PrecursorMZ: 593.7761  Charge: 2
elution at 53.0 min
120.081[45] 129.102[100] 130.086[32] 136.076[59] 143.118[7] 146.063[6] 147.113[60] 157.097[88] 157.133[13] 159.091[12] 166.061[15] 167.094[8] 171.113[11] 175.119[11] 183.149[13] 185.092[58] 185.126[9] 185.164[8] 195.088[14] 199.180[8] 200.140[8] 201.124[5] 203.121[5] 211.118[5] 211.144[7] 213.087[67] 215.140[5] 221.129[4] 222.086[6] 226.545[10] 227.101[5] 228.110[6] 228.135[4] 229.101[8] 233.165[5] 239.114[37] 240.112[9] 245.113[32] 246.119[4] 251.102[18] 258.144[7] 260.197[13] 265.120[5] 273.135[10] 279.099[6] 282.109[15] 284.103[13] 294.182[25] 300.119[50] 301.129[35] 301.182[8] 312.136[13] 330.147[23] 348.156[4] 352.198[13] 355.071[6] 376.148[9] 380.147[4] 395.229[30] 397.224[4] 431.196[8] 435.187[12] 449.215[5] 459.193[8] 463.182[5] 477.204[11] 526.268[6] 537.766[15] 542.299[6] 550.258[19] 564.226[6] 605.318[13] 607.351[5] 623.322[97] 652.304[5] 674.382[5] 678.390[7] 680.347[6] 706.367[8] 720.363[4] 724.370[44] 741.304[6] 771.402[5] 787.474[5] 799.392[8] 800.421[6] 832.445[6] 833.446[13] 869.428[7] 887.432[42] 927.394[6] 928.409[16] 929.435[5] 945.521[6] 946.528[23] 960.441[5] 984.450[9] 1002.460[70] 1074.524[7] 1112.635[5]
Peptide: SPDYTPMTFK
How sure: 99%
Mods: none
Chemical formula: C54H79N11O17S
Monoisotopic mass: 1185.5376 Da
Precursor mass error: +0.0 ppm
Backbone bonds with an ion: 9 of 9
Source protein: Ribonuclease R (rnr, H9UB40)
Neutral mass: 1185.538 Da
Peak annotations: {"147.113": "y1 +K", "294.182": "y2 +F", "395.229": "y3 +T", "526.268": "y4 +M", "623.322": "y5 +P", "724.370": "y6 +T", "887.432": "y7 +Y", "1002.460": "y8 +D", "550.258": "y9++ +P", "185.092": "b2 +SP", "300.119": "b3 +D", "463.182": "b4 +Y", "564.226": "b5 +T", "129.102": "y1-H2O", "130.086": "y1-NH3", "869.428": "y7-H2O", "984.450": "y8-H2O", "282.109": "b3-H2O", "157.097": "a2", "435.187": "a4", "213.087": "int PD", "229.101": "int PM", "251.102": "int DY-CO", "265.120": "int YT", "279.099": "int DY", "312.136": "int TPM-H2O", "330.147": "int TPM", "376.148": "int PDY", "380.147": "int DYT", "431.196": "int TPMT", "120.081": "Imm-F", "136.076": "Imm-Y"}

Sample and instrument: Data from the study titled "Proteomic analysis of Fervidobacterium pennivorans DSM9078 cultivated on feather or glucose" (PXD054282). The analysed material came from Fervidobacterium pennivorans DSM 9078. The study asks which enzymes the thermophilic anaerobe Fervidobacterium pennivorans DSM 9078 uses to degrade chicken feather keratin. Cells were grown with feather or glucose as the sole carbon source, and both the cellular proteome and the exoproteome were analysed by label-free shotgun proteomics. Sample details: strain: DSM 9078; genome: CP003260. Protein digestion was performed with trypsin. Which instrument? Orbitrap Exploris 480.